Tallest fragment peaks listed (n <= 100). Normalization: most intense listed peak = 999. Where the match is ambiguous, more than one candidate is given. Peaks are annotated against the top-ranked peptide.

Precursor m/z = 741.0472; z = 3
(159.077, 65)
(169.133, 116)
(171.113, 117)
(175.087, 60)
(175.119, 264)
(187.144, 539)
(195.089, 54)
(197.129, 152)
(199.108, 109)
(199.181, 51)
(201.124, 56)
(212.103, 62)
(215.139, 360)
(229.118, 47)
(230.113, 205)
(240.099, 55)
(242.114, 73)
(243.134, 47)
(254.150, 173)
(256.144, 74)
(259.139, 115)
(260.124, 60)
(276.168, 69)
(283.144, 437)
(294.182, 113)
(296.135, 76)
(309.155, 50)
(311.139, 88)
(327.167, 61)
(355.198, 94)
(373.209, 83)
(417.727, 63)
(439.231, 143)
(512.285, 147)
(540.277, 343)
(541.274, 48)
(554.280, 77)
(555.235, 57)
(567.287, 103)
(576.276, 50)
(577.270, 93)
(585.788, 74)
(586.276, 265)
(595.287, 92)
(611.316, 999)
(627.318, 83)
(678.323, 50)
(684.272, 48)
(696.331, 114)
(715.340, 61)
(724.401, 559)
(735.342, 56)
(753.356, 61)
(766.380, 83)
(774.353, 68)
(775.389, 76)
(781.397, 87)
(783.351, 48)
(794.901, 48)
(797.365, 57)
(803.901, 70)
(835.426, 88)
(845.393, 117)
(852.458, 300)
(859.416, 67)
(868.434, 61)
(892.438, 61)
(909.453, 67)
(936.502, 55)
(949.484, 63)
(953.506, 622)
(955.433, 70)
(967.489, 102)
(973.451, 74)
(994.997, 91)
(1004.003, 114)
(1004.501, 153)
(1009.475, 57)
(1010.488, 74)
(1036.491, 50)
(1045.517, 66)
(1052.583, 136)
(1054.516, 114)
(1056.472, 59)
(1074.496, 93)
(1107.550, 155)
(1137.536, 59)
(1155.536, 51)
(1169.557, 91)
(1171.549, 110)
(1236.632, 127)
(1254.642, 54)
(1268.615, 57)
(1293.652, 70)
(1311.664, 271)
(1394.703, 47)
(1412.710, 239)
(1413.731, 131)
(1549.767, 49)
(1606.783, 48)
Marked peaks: {"175.12": "y1", "276.17": "y2", "439.23": "y3", "540.28": "y4", "611.32": "y5", "724.40": "y6", "852.46": "y7", "953.51": "y8", "1052.58": "y9", "1254.64": "y10", "1311.66": "y11", "1412.71": "y12", "1549.77": "y13", "775.39": "y13++", "1606.78": "y14", "803.90": "y14++", "868.43": "y15++", "1004.00": "y18++", "1054.52": "y19++", "215.14": "b2", "373.21": "b4", "967.49": "b10", "1169.56": "b11", "1268.62": "b12", "259.14": "y2-NH3", "835.43": "y7-NH3", "417.73": "y7-H2O++", "1236.63": "y10-H2O", "1293.65": "y11-H2O", "1394.70": "y12-H2O", "766.38": "y13-H2O++", "794.90": "y14-H2O++", "859.42": "y15-H2O++", "995.00": "y18-H2O++", "1045.52": "y19-H2O++", "197.13": "b2-H2O", "254.15": "b3-H2O", "355.20": "b4-H2O", "892.44": "b9-H2O", "949.48": "b10-H2O", "576.28": "b11-H2O++", "187.14": "a2", "159.08": "internal-TG", "195.09": "internal-GH", "201.12": "internal-VT", "212.10": "internal-TQ-H2O", "230.11": "internal-TQ", "242.11": "internal-TGT-H2O", "243.13": "internal-LE", "260.12": "internal-TGT", "296.14": "internal-GHT", "1004.50": "y18++ isotope"}
Sequences that fit:
  LTGTLEGHTGW(ox)VTQIATYTR: 90%
Mods: oxidation on W11; Elemental formula: C98H153N27O32; Monoisotopic mass: 2220.1175 Da; Bonds covered: 18 of 19; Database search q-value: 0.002; Organism: Caenorhabditis elegans; Neutral mass: 2220.120 Da; Order not shown by the fragments: G3-T4

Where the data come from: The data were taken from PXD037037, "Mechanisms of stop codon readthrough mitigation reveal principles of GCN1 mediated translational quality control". Organisms in this study: Caenorhabditis elegans and Homo sapiens. The proteins had been digested by trypsin. MS2 spectra: HCD, acquired on Q Exactive HF.